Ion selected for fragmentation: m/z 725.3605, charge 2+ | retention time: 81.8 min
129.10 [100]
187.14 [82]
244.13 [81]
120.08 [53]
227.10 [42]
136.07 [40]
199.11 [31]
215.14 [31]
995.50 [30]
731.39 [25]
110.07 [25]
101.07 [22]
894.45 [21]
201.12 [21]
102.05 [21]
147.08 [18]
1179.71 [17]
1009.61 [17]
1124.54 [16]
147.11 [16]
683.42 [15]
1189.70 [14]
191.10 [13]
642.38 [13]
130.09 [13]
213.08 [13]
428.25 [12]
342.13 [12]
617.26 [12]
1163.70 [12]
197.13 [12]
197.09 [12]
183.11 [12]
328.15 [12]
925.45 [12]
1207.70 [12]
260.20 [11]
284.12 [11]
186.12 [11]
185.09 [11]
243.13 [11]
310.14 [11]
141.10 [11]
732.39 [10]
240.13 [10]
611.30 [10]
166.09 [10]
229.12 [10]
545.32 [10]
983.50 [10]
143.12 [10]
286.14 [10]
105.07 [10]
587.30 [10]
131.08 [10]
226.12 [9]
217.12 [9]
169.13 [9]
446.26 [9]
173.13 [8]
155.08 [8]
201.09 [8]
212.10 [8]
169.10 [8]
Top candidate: LDPETYGEVGEIK
Assignment confidence: 99%
Runners-up: nothing close
Modified residues: none
Elemental formula: C64H100N14O24
Precursor mass error: +2.0 ppm
Cleavages seen: 9 of 12
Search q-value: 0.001
Source protein: Acetylglutamate kinase (argB, P68729)
Residues: 112-124
Taxon: Bacillus subtilis
Cleavage: one end was not made by the enzyme
Residues whose order the peaks leave open: L1-D2, G7-E8, G10-E11
Ions assigned:
102.05 Imm-E
129.10 y1-H2O
130.09 y1-NH3
136.07 Imm-Y
147.11 y1
201.12 a2
229.12 b2
260.20 y2
286.14 internal GEV
310.14 internal PET-H2O
328.15 internal PET
342.13 internal DPE
428.25 y4-H2O
446.26 y4
545.32 y5
611.30 y11 2+
731.39 y7
894.45 y8
995.50 y9
1124.54 y10

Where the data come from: Source species: Bacillus subtilis subsp. subtilis str. 168. Conditions of this sample: strain: 168 trp+; material: cells (intracellular proteins); extract: Lys-C digest; method: Q Exactive, HCD. Dissociation method: HCD.